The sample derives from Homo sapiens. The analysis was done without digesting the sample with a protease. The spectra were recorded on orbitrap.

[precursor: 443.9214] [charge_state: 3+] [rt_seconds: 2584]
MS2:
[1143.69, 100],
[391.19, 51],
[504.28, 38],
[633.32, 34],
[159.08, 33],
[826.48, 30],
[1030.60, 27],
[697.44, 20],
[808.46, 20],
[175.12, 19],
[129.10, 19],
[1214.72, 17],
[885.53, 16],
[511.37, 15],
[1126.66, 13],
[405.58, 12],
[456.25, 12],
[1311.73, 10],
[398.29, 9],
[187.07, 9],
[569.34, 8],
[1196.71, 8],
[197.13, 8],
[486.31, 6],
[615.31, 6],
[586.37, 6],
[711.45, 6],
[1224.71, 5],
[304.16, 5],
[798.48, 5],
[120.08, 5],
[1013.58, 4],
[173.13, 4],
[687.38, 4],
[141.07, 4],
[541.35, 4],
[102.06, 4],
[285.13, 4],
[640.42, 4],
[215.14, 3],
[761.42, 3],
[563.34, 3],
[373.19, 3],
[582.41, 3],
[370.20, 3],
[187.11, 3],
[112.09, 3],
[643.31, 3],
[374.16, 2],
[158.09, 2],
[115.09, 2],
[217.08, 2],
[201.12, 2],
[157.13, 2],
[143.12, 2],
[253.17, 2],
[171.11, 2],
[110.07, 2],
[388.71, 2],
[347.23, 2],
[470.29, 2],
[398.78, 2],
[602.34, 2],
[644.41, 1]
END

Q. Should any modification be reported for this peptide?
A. No modification to report.

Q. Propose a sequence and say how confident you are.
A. DAIRLKEISER (high, 99%)

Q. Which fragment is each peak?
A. immonium E = 102.06 | immonium R-NH3 = 112.09 | y1-NH3 = 158.09 | a2 = 159.08 | int. IS-CO = 173.13 | y1 = 175.12 | b2 = 187.07 | int. IS = 201.12 | int. SE = 217.08 | y2 = 304.16 | y3-H2O = 373.19 | y3-NH3 = 374.16 | y3 = 391.19 | int. RLK = 398.29 | y10³⁺ = 405.58 | b4 = 456.25 | b8²⁺ = 470.29 | y4 = 504.28 | int. IRLK = 511.37 | a5 = 541.35 | y9-H2O²⁺ = 563.34 | b5 = 569.34 | y5-H2O = 615.31 | y5 = 633.32 | b6 = 697.44 | y6 = 761.42 | b7-H2O = 808.46 | b7 = 826.48 | y8-NH3 = 1013.58 | y8 = 1030.60 | y9-NH3 = 1126.66 | y9 = 1143.69 | y10-H2O = 1196.71 | y10 = 1214.72